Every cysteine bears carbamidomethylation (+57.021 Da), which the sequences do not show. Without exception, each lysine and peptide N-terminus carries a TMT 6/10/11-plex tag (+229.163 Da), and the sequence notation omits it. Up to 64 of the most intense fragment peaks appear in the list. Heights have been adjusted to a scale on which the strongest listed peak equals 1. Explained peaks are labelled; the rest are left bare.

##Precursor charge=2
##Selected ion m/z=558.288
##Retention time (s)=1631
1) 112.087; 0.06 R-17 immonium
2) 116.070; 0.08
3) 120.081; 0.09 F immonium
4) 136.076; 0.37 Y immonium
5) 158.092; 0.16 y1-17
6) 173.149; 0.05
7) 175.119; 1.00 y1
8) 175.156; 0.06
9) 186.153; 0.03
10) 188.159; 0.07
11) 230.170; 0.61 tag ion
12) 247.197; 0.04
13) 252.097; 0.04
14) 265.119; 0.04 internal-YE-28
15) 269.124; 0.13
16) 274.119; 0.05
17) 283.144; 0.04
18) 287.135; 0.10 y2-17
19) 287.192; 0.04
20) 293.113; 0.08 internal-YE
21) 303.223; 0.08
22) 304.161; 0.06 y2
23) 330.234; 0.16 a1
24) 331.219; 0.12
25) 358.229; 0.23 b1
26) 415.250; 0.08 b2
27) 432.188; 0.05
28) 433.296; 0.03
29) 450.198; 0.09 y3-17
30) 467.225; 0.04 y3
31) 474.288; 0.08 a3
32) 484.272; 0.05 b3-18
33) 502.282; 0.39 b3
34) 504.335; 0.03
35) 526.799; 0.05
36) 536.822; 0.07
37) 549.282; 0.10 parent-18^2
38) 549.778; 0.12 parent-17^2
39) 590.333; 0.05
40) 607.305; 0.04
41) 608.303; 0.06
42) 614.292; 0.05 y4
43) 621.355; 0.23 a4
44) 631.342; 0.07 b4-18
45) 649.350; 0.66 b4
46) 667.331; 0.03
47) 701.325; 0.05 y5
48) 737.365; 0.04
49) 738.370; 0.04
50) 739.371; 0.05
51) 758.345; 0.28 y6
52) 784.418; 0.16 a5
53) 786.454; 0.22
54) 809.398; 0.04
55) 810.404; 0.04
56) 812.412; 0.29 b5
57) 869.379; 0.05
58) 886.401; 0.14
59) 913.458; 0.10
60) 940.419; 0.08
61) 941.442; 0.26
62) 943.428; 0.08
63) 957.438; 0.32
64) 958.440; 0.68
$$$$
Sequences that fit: {"QGSFYER": "confident, 99%"}
Mods: only the fixed ones | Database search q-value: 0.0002 | Source protein: FRAS1-related extracellular matrix protein 2 (Frem2, Q6NVD0) | Location: 621-627 | Taxon: Mus musculus | Measured neutral mass: 1114.561 Da

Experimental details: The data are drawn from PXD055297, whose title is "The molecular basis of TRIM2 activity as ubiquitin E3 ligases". Species listed for the study: Homo sapiens and Mus musculus. Conditions of this sample: method: TMT isobaric labelling, high pH reversed-phase fractionation, nanoLC-MS/MS DDA; fraction: fraction 7. Proteolysis was carried out with trypsin. The spectra were recorded with HCD fragmentation.